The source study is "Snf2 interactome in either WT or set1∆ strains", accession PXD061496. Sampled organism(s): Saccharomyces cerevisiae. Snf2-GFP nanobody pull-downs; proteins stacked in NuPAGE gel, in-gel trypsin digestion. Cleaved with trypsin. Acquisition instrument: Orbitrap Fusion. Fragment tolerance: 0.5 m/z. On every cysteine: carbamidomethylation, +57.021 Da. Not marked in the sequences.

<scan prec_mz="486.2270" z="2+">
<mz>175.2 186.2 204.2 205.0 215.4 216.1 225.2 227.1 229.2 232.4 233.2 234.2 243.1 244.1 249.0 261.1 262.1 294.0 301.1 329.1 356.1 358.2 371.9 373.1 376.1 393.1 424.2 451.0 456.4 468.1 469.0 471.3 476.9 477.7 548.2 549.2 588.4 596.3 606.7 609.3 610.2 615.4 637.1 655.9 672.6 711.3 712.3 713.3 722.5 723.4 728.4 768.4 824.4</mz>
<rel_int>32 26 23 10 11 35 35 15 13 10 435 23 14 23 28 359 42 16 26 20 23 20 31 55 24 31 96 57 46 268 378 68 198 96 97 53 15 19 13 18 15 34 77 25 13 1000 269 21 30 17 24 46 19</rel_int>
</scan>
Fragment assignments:
204.2: y2
376.1: y4
548.2: y6
711.3: y7
356.1: y7^2
261.1: b2
424.2: b3
596.3: b5
768.4: b7
186.2: y2-H2O
301.1: y3-H2O
233.2: a2
712.3: y7 13C
Possible identities:
1. FLYGDGN[Deamidated]GK - fairly high, 95%
Mods: deamidation on N7
Elemental formula: C44H62N10O15
Mass error: -0.2 ppm
Share of listed intensity explained: 56%
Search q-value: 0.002
Taxon: Saccharomyces cerevisiae
Order taken from the database: F1-L2, G4-D5, G6-N7, G8-K9